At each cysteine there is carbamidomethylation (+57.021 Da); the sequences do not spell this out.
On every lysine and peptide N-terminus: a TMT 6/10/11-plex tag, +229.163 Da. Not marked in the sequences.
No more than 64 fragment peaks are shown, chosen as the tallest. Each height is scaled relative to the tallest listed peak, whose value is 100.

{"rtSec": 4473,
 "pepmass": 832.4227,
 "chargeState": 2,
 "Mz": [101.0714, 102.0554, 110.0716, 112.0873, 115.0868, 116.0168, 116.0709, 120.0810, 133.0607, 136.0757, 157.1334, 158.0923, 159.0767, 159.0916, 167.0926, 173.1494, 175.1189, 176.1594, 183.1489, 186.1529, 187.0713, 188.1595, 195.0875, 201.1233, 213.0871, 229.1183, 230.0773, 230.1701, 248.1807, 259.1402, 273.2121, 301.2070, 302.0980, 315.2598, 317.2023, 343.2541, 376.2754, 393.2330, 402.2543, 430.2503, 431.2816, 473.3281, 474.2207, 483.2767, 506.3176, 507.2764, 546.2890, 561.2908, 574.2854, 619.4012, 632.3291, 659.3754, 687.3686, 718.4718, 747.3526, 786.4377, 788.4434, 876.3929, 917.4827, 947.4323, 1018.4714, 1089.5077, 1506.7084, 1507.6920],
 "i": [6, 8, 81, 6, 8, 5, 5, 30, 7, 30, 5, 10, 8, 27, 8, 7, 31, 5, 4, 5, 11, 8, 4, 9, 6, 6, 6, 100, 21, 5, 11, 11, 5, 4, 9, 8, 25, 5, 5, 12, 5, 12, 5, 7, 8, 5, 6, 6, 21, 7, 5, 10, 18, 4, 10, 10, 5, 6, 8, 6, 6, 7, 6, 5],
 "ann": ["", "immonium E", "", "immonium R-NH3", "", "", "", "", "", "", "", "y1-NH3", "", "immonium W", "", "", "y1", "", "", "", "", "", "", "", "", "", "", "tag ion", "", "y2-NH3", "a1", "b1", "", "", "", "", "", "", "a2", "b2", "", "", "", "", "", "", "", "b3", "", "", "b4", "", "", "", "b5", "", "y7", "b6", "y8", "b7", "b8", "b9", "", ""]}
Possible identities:
1. AEMADQ[+0.9840]AAAWLTR [near certain, 99%]
PTMs: deamidation on Q6; Elemental formula: C69[13C]4H115N18[15N]O23S; Matched intensity: 38%; Backbone bonds with an ion: 10 of 12; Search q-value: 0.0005; Protein: Complement C4-B (C4B, P0C0L5); Species: Homo sapiens; Neutral mass: 1662.831 Da; Residues the ladder does not order: W10-T12

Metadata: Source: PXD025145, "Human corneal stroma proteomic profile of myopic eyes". Sample: Homo sapiens. Cross-sectional case-control study comparing the corneal stroma proteome of eyes with low versus high myopia, using lenticules removed during small incision lenticule extraction surgery. Nine eyes per group were pooled into three mixtures per group, labelled with TMT and analysed together in one multiplex split into fractions; key proteins were validated by PRM. Lenticule stroma pooled, SDT lysis, FASP trypsin digestion, TMT labelling (6 channels), high-pH reversed-phase fractionation; nano-LC C18, Q Exactive positive mode, data-dependent top-10 HCD. Sample conditions: run type: fraction series; material: corneal stroma tissue (surgical lenticule); clinical group: myopia; tmt channels: low myopia (3 pools) and high myopia (3 pools); fraction: fraction 8. The protein sample was treated with trypsin for digestion. MS/MS on Q Exactive, fragmentation by HCD.